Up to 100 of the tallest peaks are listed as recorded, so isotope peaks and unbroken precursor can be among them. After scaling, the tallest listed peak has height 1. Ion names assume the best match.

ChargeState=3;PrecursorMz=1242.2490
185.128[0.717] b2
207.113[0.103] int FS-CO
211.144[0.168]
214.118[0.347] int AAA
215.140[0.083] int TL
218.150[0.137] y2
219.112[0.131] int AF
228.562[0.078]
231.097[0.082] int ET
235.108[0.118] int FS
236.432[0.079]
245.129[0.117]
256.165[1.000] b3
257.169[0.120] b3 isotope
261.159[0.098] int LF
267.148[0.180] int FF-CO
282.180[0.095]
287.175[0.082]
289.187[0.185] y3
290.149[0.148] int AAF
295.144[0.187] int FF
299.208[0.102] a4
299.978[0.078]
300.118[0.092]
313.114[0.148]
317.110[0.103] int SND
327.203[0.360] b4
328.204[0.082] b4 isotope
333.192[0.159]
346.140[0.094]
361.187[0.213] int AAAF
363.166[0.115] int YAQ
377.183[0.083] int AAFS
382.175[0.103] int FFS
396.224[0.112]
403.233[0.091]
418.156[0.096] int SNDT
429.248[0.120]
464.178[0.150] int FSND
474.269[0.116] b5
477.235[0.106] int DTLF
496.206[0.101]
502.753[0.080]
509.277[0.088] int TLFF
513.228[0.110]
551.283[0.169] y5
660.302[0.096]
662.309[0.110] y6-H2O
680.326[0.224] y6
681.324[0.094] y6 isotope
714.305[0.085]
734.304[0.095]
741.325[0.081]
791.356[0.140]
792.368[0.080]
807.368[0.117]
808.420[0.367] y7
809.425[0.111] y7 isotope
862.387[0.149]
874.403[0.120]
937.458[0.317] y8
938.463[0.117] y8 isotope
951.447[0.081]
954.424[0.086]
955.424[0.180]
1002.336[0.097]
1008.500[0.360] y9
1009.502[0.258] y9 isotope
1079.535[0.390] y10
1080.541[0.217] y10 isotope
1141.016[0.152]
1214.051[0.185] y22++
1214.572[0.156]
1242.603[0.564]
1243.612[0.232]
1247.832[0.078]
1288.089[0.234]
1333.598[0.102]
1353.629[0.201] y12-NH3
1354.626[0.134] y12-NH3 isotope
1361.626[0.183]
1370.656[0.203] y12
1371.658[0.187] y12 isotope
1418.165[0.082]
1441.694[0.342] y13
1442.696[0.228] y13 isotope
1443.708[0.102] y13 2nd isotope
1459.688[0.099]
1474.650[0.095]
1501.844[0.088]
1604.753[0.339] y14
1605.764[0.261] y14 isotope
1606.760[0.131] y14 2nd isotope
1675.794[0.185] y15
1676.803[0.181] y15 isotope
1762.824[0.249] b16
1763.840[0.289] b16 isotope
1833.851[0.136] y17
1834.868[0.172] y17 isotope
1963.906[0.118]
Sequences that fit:
1. IAAAFSNDTLFFFSETEASAYAQYAAEKEFDAAK | 99%
Calculated mass: 3723.7257 Da; Explained intensity: 68%; Bonds covered: 19 of 33; Measured neutral mass: 3723.725 Da

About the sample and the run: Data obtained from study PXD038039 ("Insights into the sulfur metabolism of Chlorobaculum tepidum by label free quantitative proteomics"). Organism: Chlorobaculum tepidum TLS. Recorded for this sample: material: whole cell lysate; time: 20 hours post incubation. Digestion: trypsin. Frag. method: HCD.